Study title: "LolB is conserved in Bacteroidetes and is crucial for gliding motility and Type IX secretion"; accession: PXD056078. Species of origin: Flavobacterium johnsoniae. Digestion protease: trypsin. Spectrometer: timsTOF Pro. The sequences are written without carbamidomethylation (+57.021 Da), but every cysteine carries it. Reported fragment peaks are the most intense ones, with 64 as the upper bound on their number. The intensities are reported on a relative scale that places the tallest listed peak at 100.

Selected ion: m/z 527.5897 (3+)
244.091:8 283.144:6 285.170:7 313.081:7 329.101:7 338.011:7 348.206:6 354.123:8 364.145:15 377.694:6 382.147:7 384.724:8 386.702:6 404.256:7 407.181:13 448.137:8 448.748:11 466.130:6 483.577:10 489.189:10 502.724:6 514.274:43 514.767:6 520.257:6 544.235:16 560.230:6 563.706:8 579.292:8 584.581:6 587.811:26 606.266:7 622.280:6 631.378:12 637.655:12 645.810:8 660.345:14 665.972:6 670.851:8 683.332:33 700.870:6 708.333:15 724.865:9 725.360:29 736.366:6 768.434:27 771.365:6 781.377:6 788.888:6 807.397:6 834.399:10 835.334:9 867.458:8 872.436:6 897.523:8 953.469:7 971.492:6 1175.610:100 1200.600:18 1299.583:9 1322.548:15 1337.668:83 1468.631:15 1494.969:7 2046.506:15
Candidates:
1. DQYFMQHNISLGK, probability 50%
2. DQYFMQHNLSLGK, probability 50%
Leucine and isoleucine cannot be told apart here.
Precursor neutral mass: 1579.747 Da
Fragment ions for the first candidate: 1337.668 y11, 514.274 y9++, 768.434 y7, 587.811 y10++, 544.235 internal FMQH, 660.345 y11-H2O++, 631.378 y6, 448.748 y8++, 724.865 y12-NH3++, 244.091 b2, 579.292 y10-NH3++, 384.724 y7++, 404.256 y4